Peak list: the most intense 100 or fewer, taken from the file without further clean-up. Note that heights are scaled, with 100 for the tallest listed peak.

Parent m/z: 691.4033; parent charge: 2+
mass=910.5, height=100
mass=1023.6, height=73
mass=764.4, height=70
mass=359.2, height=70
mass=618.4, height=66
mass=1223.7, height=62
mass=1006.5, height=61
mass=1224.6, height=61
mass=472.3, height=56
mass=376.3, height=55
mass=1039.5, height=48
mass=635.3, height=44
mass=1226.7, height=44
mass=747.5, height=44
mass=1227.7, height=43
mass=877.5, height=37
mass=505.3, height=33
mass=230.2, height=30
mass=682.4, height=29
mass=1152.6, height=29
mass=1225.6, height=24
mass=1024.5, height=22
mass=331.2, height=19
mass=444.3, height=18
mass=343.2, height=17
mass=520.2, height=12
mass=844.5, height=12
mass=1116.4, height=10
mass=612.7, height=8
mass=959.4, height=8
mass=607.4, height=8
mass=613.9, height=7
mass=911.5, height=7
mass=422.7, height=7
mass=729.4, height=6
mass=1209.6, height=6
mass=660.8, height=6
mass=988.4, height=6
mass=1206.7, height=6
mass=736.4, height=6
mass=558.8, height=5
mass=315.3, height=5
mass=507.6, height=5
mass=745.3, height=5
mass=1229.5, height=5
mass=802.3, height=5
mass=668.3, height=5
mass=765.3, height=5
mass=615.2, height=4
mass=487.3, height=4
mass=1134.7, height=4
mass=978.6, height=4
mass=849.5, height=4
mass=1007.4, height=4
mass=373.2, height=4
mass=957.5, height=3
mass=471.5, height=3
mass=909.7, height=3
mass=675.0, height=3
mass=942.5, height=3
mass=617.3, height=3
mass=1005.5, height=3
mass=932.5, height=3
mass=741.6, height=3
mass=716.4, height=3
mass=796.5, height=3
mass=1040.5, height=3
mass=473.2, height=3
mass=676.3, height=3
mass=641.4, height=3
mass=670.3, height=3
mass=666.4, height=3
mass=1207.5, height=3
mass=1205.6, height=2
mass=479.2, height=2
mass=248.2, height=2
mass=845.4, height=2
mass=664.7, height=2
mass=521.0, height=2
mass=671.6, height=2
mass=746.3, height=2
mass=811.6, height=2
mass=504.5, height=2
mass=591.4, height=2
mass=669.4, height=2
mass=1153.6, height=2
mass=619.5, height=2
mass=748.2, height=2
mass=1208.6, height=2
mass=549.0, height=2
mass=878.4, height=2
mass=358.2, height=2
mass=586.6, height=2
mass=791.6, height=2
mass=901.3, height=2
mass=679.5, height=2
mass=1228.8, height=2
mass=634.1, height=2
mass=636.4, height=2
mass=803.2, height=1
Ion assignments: 331.2: a1; 359.2: b1; 376.3: y1; 444.3: a2; 472.3: b2; 473.2: b2 isotope; 487.3: y2-H2O; 505.3: y2; 607.4: a3; 617.3: b3-H2O; 618.4: y3; 619.5: y3 isotope; 635.3: b3; 636.4: b3 isotope; 682.4: parent-H2O++; 729.4: y4-H2O; 736.4: a4; 747.5: y4; 764.4: b4; 765.3: b4 isotope; 849.5: a5; 877.5: b5; 878.4: b5 isotope; 910.5: y5; 911.5: y5 isotope; 988.4: b6-H2O; 1005.5: y6-H2O; 1006.5: b6; 1007.4: b6 isotope; 1023.6: y6; 1024.5: y6 isotope
Top candidate: (+229.16)-EIYELEK(+229.16)
Conf.: 99%
Alternative assignments: n/a
Formula: C58[13C]8H106N10[15N]2O19
Monoisotopic mass: 1380.7906 Da
Error: +1.0 ppm
Bonds covered: 6 of 6
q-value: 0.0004
Neutral mass: 1380.792 Da

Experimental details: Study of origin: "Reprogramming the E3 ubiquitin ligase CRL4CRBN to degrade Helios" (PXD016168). The origin of the sample is Homo sapiens. Conditions of this sample: run type: fraction series; strain: Jurkat; material: cells; health: T-cell acute lymphoblastic leukemia cell line; time: 4 hours; tmt channels: vehicle (DMSO) x3, ALV1 1 µM, ALV2 1 µM; fraction: 3. For digestion, trypsin was used. Acquisition: CID on Orbitrap Fusion Lumos. Fragments were measured at unit resolution, so match them within 0.5 m/z.